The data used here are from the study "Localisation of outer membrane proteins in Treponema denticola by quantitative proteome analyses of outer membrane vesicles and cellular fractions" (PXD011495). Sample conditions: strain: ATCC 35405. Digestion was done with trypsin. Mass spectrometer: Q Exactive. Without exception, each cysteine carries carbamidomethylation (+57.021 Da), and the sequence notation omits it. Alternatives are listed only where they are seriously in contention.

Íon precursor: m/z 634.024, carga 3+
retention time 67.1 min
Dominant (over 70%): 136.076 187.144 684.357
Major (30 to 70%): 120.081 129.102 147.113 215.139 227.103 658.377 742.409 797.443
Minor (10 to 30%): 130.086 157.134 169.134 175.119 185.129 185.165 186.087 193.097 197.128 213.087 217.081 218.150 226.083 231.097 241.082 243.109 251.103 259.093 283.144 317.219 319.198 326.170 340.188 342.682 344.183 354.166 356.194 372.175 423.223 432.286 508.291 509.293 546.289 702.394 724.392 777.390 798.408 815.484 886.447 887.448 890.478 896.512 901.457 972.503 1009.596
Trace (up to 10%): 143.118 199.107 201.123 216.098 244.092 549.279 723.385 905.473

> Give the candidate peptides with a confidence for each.
FKNQLLAIANEPEITAK - 0.98

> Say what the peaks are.
147.113 -> y1+ +K, 218.150 -> y2+ +A, 319.198 -> y3+ +T, 432.286 -> y4+ +I, 658.377 -> y6+ +PE, 901.457 -> y8+ +NE, 972.503 -> y9+ +A, 815.484 -> b7+, 129.102 -> y1-H2O+, 130.086 -> y1-NH3+, 201.123 -> y2-NH3+, 120.081 -> F immonium

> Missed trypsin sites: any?
Yes, 1: after K2.

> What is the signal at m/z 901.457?
At m/z 901.457 the ion is y8+, which denotes the last 8 residues (NEPEITAK), charge 1+.